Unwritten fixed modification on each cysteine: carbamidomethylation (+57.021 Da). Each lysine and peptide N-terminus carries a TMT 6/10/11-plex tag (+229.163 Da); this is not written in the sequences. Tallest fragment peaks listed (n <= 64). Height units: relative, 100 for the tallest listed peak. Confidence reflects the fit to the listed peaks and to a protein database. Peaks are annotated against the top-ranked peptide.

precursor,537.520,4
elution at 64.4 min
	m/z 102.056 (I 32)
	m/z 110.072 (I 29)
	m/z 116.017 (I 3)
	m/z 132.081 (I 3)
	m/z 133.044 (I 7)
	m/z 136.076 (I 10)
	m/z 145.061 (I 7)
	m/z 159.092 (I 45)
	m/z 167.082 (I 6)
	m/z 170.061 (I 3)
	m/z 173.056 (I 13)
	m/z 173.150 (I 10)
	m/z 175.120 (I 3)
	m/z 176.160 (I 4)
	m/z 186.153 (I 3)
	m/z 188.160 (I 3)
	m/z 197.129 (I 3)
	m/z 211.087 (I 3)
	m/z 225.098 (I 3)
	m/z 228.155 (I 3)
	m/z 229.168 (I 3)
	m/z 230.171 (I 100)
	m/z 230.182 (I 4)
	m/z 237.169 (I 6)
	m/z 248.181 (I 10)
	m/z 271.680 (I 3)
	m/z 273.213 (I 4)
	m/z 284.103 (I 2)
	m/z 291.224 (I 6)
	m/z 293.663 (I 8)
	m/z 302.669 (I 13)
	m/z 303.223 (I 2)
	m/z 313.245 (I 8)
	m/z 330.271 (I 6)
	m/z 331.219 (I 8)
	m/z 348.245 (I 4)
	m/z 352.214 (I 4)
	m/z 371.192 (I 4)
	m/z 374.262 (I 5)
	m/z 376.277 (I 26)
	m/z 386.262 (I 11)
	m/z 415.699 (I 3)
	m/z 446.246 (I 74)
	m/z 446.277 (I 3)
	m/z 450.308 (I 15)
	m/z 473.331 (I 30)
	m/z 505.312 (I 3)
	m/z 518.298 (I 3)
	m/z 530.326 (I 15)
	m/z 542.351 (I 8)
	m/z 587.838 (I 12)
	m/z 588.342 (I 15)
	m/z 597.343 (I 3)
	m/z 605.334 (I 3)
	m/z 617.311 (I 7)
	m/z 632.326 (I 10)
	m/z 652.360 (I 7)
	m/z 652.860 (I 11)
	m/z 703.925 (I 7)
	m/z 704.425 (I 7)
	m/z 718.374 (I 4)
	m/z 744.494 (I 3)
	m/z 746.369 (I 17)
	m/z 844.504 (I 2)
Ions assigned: 376.277 y1, 473.331 y2, 237.169 y2++, 331.219 b1, 446.246 b2, 632.326 b3, 746.369 b4, 542.351 y3-H3PO4, 271.680 y3-H3PO4++, 450.308 y4-H3PO4++, 530.326 y5-H3PO4++, 587.838 y6-H3PO4++, 652.360 y7-H3PO4++, 303.223 a1, 718.374 a4, 518.298 int. CK, 102.056 Imm-E, 133.044 Imm-C(cam), 159.092 Imm-W, 230.171 cleaved tag, 588.342 y6-H3PO4++ iso1, 652.860 y7-H3PO4++ iso1
ID: TDWNEDCKS[+79.9663]PK
Estimated confidence: almost certain, 99%
Alternatives: none
Calculated mass: 2146.0375 Da
Explained intensity: 65%
Cleavages seen: 6 of 10
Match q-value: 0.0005
Source protein: GRB2-associated and regulator of MAPK protein (Garem1, Q3UFT3)
Residues: 348-358

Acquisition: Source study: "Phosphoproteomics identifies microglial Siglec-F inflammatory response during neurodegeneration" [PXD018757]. Sampled organism(s): Mus musculus. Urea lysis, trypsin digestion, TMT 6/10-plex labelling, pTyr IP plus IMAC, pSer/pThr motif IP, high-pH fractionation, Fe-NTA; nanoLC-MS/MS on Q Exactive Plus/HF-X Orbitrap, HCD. The digest was prepared with trypsin. Fragment ions were generated by HCD.